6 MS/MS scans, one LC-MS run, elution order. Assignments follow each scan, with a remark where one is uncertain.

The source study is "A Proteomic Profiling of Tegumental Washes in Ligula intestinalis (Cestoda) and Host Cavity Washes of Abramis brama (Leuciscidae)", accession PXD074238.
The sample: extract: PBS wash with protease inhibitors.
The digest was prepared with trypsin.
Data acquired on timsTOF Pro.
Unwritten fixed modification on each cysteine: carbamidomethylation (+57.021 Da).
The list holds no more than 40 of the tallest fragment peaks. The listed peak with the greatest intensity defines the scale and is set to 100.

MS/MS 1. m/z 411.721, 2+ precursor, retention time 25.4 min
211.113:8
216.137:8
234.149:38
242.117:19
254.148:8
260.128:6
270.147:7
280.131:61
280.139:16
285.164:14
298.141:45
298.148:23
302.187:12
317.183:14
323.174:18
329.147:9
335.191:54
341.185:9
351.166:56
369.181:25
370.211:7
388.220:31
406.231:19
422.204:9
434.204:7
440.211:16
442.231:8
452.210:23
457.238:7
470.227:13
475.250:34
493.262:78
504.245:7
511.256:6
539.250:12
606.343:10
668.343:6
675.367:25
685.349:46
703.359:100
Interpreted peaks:
- y2-H2O, 216.14
- y2, 234.15
- int. S(-18.01)IS, 270.15
- a3, 302.19
- y3-H2O, 317.18
- y3, 335.19
- int. S(-18.01)ISA, 341.19
- y4-H2O, 388.22
- y4, 406.23
- y5-H2O, 475.25
- y5, 493.26
- y6, 606.34
- y7, 675.37
Best candidate: FS(-18.01)ISATSK
How sure: 85%
PTMs: dehydration on S2
Explained intensity: 37%

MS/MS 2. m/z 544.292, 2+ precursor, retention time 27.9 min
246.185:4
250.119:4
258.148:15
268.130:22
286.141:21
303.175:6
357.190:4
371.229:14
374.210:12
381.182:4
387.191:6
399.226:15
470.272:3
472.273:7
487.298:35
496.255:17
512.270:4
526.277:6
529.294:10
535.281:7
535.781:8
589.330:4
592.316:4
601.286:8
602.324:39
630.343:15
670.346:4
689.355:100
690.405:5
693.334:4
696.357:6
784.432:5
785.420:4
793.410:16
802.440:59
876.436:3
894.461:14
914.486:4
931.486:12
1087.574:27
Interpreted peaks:
- a2, 258.15
- b2-H2O, 268.13
- b2, 286.14
- y2, 303.18
- y3-NH3, 357.19
- a3, 371.23
- y3, 374.21
- b3, 399.23
- y4-NH3, 470.27
- y4, 487.30
- precursor-H2O^2, 535.28
- precursor-NH3^2, 535.78
- b5, 601.29
- y5, 602.32
- y6, 689.36
- b6-H2O, 696.36
- y7-H2O, 784.43
- b7, 785.42
- y7, 802.44
- y8, 931.49
- precursor, 1087.57
Best candidate: (+27.99)-KELSDIAQR
How sure: 55%
Competing matches: K(+27.99)ELSDIAQR (35%)
The fragments leave the site open.

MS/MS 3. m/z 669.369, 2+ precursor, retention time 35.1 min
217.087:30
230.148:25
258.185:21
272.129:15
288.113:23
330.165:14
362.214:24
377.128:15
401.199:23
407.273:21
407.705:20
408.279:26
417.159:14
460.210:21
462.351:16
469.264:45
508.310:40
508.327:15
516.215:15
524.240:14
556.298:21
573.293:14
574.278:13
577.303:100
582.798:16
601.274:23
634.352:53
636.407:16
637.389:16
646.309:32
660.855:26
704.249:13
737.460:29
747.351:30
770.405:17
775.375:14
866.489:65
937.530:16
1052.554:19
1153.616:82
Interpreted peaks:
- int. TK, 230.15
- a3, 258.19
- int. LTD, 330.17
- b4, 401.20
- y3, 407.27
- int. TDGE(+14.02), 417.16
- y8^2, 469.26
- y4, 508.31
- y10^2, 577.30
- b6, 601.27
- y5, 636.41
- precursor-NH3^2, 660.86
- y6, 737.46
- y8, 937.53
- y9, 1052.55
- y10, 1153.62
Best candidate: ALTDGE(+14.02)TKTFLK
How sure: 85%
PTMs: methylation on E6
Explained intensity: 49%

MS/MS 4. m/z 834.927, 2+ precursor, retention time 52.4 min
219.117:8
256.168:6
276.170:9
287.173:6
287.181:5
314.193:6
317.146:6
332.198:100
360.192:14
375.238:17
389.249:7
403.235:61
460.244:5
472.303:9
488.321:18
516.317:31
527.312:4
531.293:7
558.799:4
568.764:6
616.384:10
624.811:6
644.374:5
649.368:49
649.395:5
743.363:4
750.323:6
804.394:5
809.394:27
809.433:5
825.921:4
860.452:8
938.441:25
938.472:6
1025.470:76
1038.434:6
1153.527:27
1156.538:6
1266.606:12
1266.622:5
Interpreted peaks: none
Best candidate: unassigned

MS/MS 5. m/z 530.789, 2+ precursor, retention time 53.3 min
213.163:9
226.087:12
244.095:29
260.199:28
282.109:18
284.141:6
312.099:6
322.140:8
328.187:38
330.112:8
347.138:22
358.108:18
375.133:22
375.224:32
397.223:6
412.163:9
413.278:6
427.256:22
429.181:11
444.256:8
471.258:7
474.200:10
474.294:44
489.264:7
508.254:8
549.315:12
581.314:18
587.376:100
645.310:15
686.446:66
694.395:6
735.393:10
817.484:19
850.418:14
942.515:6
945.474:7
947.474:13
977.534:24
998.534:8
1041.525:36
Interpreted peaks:
- b2, 244.10
- y2, 260.20
- int. IVD, 328.19
- a3, 347.14
- b3-NH3, 358.11
- b3, 375.13
- y3, 375.22
- int. VIVD, 427.26
- b4, 474.20
- y4, 474.29
- y5, 587.38
- y6, 686.45
- y7, 817.48
Best candidate: (+27.99)-TNMVIVDIK
How sure: 85%
PTMs: formylation on the N-terminus
Explained intensity: 60%

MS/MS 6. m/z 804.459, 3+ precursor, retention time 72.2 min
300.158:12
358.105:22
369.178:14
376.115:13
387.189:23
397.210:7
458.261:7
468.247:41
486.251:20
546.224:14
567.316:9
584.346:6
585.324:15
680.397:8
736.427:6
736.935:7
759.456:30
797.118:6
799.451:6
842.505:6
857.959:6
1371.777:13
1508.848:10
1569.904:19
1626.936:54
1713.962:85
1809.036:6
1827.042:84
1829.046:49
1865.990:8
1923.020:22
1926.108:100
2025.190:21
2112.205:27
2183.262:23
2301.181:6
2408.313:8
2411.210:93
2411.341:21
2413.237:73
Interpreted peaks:
- b3, 300.16
- b4-H2O, 369.18
- b4, 387.19
- a5, 458.26
- b5-H2O, 468.25
- b5, 486.25
- b6-H2O, 567.32
- b6, 585.32
- b7-H2O, 680.40
- y7, 759.46
- y12, 1371.78
- y14, 1569.90
- y15, 1626.94
- y16, 1713.96
- y17-H2O, 1809.04
- y17, 1827.04
- y18, 1926.11
- y19, 2025.19
- y20, 2112.21
Best candidate: VE(+14.02)GSVVLSGVVENLQKPVVAFAR
How sure: 40%